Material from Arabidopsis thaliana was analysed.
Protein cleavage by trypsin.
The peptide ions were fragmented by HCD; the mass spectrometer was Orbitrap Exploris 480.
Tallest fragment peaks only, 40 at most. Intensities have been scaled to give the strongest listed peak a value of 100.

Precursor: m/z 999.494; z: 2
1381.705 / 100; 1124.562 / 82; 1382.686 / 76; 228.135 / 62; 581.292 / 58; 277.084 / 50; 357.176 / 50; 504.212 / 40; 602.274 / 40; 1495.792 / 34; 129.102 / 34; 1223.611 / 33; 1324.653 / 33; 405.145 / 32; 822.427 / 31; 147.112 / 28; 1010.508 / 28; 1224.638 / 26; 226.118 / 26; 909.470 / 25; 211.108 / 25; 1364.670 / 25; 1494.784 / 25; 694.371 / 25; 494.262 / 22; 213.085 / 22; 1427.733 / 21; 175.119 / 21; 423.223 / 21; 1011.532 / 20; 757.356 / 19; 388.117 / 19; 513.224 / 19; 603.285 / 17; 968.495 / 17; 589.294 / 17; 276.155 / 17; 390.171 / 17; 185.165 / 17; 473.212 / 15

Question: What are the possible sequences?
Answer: VQEM(+15.99)IGTVNTSGALSAFEK - very strong, 99%

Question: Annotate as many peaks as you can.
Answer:
1381.705 → y14
1124.562 → y11
228.135 → b2
581.292 → y5
277.084 → internal-EM(+15.99)
357.176 → b3
504.212 → b4
1495.792 → y15 isotope
129.102 → y1-H2O
1223.611 → y12
1324.653 → y13
405.145 → internal-QEM(+15.99)
822.427 → y8
147.112 → y1
1010.508 → y10
909.470 → y9
211.108 → b2-NH3
1364.670 → y14-NH3
1494.784 → y15
694.371 → y6
494.262 → y4
423.223 → y3
757.356 → b7-H2O
276.155 → y2
390.171 → internal-EM(+15.99)I

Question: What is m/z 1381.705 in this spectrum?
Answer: The signal at m/z 1381.705 corresponds to y14, namely the last 14 residues (GTVNTSGALSAFEK), charge 1+.